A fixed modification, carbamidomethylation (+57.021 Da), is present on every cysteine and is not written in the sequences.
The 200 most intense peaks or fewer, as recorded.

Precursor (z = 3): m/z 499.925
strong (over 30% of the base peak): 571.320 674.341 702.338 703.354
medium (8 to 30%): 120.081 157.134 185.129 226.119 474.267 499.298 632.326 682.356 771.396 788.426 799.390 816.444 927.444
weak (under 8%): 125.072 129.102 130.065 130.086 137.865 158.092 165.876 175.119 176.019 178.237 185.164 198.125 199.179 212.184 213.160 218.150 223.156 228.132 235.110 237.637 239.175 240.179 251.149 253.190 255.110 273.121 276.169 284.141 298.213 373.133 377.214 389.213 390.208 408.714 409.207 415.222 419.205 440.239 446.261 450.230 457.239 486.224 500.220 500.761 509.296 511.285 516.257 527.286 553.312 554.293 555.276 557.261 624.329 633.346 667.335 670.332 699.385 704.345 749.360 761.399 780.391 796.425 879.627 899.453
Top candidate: FDRPWPQPPTTR (0.99)
Modified residues: none; Theoretical neutral mass: 1496.7524 Da; Explained intensity: 71%; Backbone bonds with an ion: 9 of 11; Protein: Heterogeneous nuclear ribonucleoprotein U-like protein 1 (LOC113505054, A0A7E5WSU1); Organism: Trichoplusia ni; Observed mass: 1496.753 Da; Order taken from the database: F1-R3
Peak labels: 175.119: y1+; 276.169: y2+; 377.214: y3+; 474.267: y4+; 237.637: y4++; 571.320: y5+; 699.385: y6+; 796.425: y7+; 419.205: b3+; 516.257: b4+; 702.338: b5+; 799.390: b6+; 927.444: b7+; 158.092: y1-NH3+; 457.239: y4-NH3+; 553.312: y5-H2O+; 554.293: y5-NH3+; 682.356: y6-NH3+; 390.208: y7-NH3++; 667.335: y11-NH3++; 235.110: a2+; 674.341: a5+; 771.396: a6+; 899.453: a7+; 198.125: int(PQ-CO); 226.119: int(PQ); 284.141: int(PW); 440.239: int(RPW); 703.354: int(PWPQPP); 120.081: F immonium

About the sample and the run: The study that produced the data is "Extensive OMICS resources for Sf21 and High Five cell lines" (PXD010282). The study's record names Spodoptera frugiperda and Trichoplusia ni. Experimental condition: strain: High Five; material: cells; extract: tryptic peptides, high pH reversed-phase prefractionated; method: MaxQuant Andromeda peak list, HCD FTMS. Peptides were produced with trypsin as the protease. These are deconvoluted peaks, so an ion of higher charge, the precursor included, can appear at its 1+ m/z.